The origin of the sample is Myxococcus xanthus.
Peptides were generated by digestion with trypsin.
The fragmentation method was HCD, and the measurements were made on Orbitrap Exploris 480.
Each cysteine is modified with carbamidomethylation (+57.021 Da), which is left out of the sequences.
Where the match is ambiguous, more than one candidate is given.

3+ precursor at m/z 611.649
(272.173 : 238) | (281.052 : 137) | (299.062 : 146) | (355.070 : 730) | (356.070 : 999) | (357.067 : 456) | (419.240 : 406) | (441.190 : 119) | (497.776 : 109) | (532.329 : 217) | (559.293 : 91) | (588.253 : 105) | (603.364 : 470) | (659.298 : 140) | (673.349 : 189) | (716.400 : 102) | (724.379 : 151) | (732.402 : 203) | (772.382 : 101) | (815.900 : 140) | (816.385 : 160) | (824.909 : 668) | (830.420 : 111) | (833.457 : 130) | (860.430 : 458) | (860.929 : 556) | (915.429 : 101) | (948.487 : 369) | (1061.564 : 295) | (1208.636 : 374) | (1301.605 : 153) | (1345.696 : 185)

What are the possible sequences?
IAAMTHFLDTEALFPR
Match confidence: confident, 99%

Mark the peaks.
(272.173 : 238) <y2> | (281.052 : 137) <?> | (299.062 : 146) <?> | (355.070 : 730) <?> | (356.070 : 999) <?> | (357.067 : 456) <?> | (419.240 : 406) <y3> | (441.190 : 119) <internal AMTH> | (497.776 : 109) <?> | (532.329 : 217) <y4> | (559.293 : 91) <?> | (588.253 : 105) <?> | (603.364 : 470) <y5> | (659.298 : 140) <?> | (673.349 : 189) <y11^2> | (716.400 : 102) <?> | (724.379 : 151) <?> | (732.402 : 203) <y6> | (772.382 : 101) <b7> | (815.900 : 140) <y14-18^2> | (816.385 : 160) <y14-17^2> | (824.909 : 668) <y14^2> | (830.420 : 111) <?> | (833.457 : 130) <y7> | (860.430 : 458) <y15^2> | (860.929 : 556) <y15^2 13C> | (915.429 : 101) <?> | (948.487 : 369) <y8> | (1061.564 : 295) <y9> | (1208.636 : 374) <y10> | (1301.605 : 153) <b12> | (1345.696 : 185) <y11>

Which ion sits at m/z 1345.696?
m/z 1345.696 is y11: the last 11 residues (HFLDTEALFPR), charge 1+.

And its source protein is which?
RNA polymerase subunit sigma-70 (BHS09_30310, A0AAE6KUY3), residues 302 to 317; number of other genes with the same peptide: 1.

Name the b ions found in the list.
b7 and b12.